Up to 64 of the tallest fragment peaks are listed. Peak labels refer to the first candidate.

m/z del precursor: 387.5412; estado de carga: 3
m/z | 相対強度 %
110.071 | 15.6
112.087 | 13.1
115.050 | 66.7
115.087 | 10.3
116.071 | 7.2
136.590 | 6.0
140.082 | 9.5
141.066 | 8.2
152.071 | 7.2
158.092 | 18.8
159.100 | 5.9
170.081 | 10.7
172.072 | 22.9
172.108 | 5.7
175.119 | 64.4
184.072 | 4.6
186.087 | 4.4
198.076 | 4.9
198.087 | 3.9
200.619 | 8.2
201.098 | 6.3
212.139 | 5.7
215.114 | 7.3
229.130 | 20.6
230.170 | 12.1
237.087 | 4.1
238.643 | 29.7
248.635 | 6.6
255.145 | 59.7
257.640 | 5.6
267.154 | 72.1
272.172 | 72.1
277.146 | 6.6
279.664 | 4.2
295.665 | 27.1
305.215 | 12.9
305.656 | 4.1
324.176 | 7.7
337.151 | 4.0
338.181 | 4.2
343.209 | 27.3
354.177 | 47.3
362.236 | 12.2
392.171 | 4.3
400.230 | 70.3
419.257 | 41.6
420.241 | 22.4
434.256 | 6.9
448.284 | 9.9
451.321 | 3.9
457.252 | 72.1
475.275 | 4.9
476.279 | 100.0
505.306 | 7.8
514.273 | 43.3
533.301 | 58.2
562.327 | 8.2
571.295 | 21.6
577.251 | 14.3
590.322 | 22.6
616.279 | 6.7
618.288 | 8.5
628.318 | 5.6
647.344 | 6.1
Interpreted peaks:
ion	m/z
imm. R-NH3	112.087
int GG	115.050
y2 2+	136.590
y1-NH3	158.092
int GGG	172.072
y3 2+	172.108
y1	175.119
int GGA	186.087
y4 2+	200.619
y5 2+	229.130
y2-NH3	255.145
y6 2+	257.640
y2	272.172
tag ion	305.215
y3	343.209
b1	362.236
y4	400.230
b2	419.257
a3	448.284
y5	457.252
b3	476.279
a4	505.306
y6	514.273
b4	533.301
a5	562.327
y7	571.295
b5	590.322
y8	628.318
b6	647.344
Peptide call: [TMTpro]-GGGGGGGGGAPR
How sure: 99%
Lower-ranked matches: none found
Modified residues: a TMTpro tag on the N-terminus; Calculated mass: 1159.6019 Da; Explained intensity: 68%; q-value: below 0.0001; From protein: Serine/arginine-rich splicing factor 1 (SRSF1, Q07955); Neutral mass: 1159.602 Da; Residues whose order the peaks leave open: none

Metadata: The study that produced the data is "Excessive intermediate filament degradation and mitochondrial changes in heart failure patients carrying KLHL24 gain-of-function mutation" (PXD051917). The origin of the sample is Homo sapiens. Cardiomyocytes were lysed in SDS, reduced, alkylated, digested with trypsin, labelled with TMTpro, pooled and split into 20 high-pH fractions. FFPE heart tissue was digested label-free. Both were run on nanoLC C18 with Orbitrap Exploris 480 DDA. The proteins underwent trypsin digestion. Run on Orbitrap Exploris 480, fragmented with HCD.